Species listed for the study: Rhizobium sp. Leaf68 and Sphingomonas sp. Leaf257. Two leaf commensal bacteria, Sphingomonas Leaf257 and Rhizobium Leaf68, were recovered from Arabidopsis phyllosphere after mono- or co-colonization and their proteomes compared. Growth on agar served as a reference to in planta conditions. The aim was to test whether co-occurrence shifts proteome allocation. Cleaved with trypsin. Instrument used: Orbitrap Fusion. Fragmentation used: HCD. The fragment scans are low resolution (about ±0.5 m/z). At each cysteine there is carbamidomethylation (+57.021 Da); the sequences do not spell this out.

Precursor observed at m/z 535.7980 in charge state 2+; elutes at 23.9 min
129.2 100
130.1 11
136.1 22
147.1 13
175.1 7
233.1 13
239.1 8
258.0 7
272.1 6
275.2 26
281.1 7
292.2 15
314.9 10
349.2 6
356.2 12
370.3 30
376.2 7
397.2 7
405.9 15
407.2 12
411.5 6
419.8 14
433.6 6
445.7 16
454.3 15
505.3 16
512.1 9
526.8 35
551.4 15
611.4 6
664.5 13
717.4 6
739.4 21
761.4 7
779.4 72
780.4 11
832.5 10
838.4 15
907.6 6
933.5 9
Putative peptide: YKDLFEKK
ID confidence: 0.99
PTMs: none
Elemental formula: C51H79N11O14
Cleavages seen: 5 of 7
Residues whose order the peaks leave open: F5-K7
Ions assigned:
129.2 100 y1-18
130.1 11 none
136.1 22 none
147.1 13 y1
175.1 7 none
233.1 13 none
239.1 8 none
258.0 7 y2-17
272.1 6 none
275.2 26 y2 or b2-17
281.1 7 none
292.2 15 b2
314.9 10 none
349.2 6 none
356.2 12 none
370.3 30 none
376.2 7 none
397.2 7 none
405.9 15 none
407.2 12 b3
411.5 6 none
419.8 14 none
433.6 6 none
445.7 16 none
454.3 15 y7^2
505.3 16 none
512.1 9 none
526.8 35 parent-18^2
551.4 15 y4
611.4 6 none
664.5 13 y5
717.4 6 none
739.4 21 none
761.4 7 y6-18
779.4 72 y6
780.4 11 y6 isotope
832.5 10 none
838.4 15 none
907.6 6 y7
933.5 9 none